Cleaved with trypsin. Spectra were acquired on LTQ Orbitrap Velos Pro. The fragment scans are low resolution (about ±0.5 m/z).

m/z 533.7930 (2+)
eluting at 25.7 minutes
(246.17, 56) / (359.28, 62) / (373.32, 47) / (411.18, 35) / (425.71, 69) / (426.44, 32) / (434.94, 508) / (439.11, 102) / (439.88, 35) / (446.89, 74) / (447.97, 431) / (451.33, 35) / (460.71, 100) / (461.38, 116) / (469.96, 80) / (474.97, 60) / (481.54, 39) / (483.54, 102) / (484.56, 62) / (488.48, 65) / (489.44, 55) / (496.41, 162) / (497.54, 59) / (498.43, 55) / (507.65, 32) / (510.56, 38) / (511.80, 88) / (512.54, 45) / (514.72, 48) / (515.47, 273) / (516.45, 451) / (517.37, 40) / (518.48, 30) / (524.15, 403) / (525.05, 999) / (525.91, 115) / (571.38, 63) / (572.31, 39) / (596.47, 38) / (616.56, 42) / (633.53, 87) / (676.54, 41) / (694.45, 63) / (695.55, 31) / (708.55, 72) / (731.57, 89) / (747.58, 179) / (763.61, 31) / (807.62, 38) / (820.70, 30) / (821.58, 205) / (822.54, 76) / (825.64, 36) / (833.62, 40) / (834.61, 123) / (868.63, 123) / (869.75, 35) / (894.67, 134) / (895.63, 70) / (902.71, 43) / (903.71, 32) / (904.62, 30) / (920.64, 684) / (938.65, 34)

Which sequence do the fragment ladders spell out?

With m/z 533.7930 and charge 2+, the precursor has a neutral mass of 1065.571 Da.

y ions in order from the C-terminus, measured from water plus a proton (19.018):
y? 496.41: +477.39 = a stretch that the mass alone does not identify
y? 633.53: +137.12 = H
y? 747.58: +114.05 = N
y? 894.67: +147.09 = F
Step from the last y ion to MH+: 171.91 = a gap that could be A + T, or D + G

Starting from a proton (1.007), the b series reads from the N-terminus:
b? 571.38: +570.37 = a stretch that the mass alone does not identify
b? 708.55: +137.17 = H
b? 821.58: +113.03 = L/I
b? 920.64: +99.06 = V
Mass difference, last b ion to MH+ minus H2O: 127.93 = K/Q

Sequence with mass gaps: [171.91 Da]FNHHLV(K/Q). Mass does not tell L from I, so L stands for either.

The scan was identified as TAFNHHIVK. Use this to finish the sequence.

TA weighs 172.085, for the gap of 171.91.
Its calculated mass is 1065.572 Da, and the precursor gives 1065.571.

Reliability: high, 99%
Explained peaks: y7 2+ = 447.97, y8 2+ = 483.54, y4 = 496.41, y4 13C = 497.54, prec-H2O 2+ = 525.05, b5 = 571.38, y5-NH3 = 616.56, y5 = 633.53, b6 = 708.55, y6 = 747.58, b7 = 821.58, b7 13C = 822.54, y7 = 894.67, y7 13C = 895.63, b8-H2O = 902.71, b8 = 920.64